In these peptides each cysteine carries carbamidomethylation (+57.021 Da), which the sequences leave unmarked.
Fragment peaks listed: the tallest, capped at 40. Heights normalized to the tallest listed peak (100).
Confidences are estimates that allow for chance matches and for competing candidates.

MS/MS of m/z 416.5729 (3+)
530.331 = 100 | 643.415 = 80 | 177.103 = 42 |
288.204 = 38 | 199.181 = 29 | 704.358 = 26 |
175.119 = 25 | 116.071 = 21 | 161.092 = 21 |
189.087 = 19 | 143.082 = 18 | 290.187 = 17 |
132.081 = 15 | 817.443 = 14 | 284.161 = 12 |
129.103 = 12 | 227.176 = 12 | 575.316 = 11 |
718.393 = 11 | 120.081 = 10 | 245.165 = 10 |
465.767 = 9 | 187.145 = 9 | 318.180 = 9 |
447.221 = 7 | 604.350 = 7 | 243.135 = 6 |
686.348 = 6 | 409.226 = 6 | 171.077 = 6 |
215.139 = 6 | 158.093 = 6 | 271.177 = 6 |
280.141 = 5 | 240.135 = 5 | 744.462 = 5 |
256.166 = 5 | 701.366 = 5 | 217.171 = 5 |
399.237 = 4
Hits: no reliable match

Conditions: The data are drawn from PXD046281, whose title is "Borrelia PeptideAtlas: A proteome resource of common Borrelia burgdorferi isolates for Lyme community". The biological source of the sample is Borreliella burgdorferi. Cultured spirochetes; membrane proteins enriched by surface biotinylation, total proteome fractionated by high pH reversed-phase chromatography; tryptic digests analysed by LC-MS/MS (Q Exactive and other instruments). Experimental condition: run type: fraction series; strain: B31-5A4; extract: total proteome, high pH reversed-phase fractionation; fraction: fraction 2.